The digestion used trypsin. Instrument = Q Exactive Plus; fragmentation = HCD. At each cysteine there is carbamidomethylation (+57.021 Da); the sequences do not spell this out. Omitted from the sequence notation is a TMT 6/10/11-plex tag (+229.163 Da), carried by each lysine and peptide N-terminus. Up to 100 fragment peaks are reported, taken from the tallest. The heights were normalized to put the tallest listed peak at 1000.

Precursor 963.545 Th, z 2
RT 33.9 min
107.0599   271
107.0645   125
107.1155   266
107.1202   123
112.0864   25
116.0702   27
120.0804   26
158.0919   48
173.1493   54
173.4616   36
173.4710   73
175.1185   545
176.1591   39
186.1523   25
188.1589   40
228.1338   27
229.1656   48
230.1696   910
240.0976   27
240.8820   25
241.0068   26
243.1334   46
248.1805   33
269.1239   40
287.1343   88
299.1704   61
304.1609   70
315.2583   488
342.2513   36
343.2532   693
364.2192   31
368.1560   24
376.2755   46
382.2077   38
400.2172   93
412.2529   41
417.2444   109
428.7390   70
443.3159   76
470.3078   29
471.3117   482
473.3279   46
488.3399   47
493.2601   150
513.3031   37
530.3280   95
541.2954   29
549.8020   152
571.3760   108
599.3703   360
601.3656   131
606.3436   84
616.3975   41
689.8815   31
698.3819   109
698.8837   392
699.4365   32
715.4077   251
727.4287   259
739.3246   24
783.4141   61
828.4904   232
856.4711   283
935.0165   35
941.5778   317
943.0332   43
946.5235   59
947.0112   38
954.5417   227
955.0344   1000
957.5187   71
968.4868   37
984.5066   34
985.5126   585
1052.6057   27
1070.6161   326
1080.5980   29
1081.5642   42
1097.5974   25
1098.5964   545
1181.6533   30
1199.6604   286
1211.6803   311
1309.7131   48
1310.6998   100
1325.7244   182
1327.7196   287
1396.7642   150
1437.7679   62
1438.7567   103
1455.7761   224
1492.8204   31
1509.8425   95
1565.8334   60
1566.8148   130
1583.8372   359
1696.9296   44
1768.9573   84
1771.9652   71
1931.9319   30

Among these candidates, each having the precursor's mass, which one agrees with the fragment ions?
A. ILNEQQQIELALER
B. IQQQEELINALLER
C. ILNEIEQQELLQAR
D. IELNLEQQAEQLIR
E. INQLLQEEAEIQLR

B, that is, IQQQEELINALLER.

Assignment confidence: 99%
Fragment assignments: 112.0864 = R-NH3 immonium, 158.0919 = y1-NH3, 175.1185 = y1, 228.1338 = internal IN, 230.1696 = whole tag, 243.1334 = internal EL, 287.1343 = y2-NH3, 299.1704 = internal INA, 304.1609 = y2, 315.2583 = a1, 343.2532 = b1, 400.2172 = y3-NH3, 412.2529 = internal LINA, 417.2444 = y3, 443.3159 = a2, 471.3117 = b2, 513.3031 = y4-NH3, 530.3280 = y4, 571.3760 = a3, 599.3703 = b3, 601.3656 = y5, 698.3819 = y6-NH3, 699.4365 = a4, 715.4077 = y6, 727.4287 = b4, 783.4141 = y13-H2O^2, 828.4904 = y7, 856.4711 = b5, 941.5778 = y8, 954.5417 = prec-H2O^2, 955.0344 = prec-NH3^2, 957.5187 = a6, 968.4868 = b6-NH3, 985.5126 = b6, 1052.6057 = y9-H2O, 1070.6161 = y9, 1081.5642 = b7-NH3, 1098.5964 = b7, 1181.6533 = y10-H2O, 1199.6604 = y10, 1211.6803 = b8, 1309.7131 = y11-H2O, 1310.6998 = y11-NH3, 1325.7244 = b9, 1327.7196 = y11, 1396.7642 = b10, 1437.7679 = y12-H2O, 1438.7567 = y12-NH3, 1455.7761 = y12, 1492.8204 = b11-NH3, 1509.8425 = b11, 1565.8334 = y13-H2O, 1566.8148 = y13-NH3, 1583.8372 = y13